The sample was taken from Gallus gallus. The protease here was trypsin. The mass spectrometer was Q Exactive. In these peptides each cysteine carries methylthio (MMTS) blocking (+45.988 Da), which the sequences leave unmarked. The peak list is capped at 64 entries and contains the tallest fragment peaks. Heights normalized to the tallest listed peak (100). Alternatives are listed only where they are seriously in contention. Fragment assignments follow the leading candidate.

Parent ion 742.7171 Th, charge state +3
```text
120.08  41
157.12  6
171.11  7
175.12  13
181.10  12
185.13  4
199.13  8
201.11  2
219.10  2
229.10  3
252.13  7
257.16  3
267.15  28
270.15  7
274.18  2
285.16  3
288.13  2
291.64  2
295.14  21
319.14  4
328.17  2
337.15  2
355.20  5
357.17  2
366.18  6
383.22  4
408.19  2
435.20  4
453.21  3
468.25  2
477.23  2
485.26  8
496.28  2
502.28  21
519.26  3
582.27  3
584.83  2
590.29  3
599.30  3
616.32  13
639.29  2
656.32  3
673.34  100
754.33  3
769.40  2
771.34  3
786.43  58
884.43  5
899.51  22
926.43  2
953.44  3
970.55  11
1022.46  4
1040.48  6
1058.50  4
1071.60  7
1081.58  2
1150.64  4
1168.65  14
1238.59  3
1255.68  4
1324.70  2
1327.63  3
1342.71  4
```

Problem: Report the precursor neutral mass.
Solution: Take the m/z, subtract 1.00728, multiply what remains by 3, and you get 2225.129 Da.

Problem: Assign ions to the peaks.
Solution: 175.12 (y1+ +R), 502.28 (y4+ +PMV), 616.32 (y5+ +N), 673.34 (y6+ +G), 786.43 (y7+ +L), 899.51 (y8+ +I), 970.55 (y9+ +A), 1071.60 (y10+ +T), 1168.65 (y11+ +P), 584.83 (y11++), 1255.68 (y12+ +S), 1342.71 (y13+ +S), 295.14 (b2+ +FF), 366.18 (b3+ +A), 453.21 (b4+ +S), 771.34 (b7+ +FGN), 884.43 (b8+ +L), 1058.50 (b10+ +SS), 1327.63 (b13+ +PTA), 257.16 (y2-NH3+), 485.26 (y4-NH3+), 599.30 (y5-NH3+), 656.32 (y6-NH3+), 769.40 (y7-NH3+), 1150.64 (y11-H2O+), 1324.70 (y13-H2O+), 435.20 (b4-H2O+), 582.27 (b5-H2O+), 639.29 (b6-H2O+), 754.33 (b7-NH3+), 1040.48 (b10-H2O+), 1238.59 (b12-H2O+), 267.15 (a2+), 171.11 (int(LG)), 229.10 (int(PM)), 252.13 (int(PTA-H2O)), 270.15 (int(PTA)), 285.16 (int(GNL)), 319.14 (int(FGN)), 328.17 (int(PMV)), 357.17 (int(SPTA)), 120.08 (immonium F)

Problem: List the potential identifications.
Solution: FFASFGNLSSPTAILGNPMVR - 0.99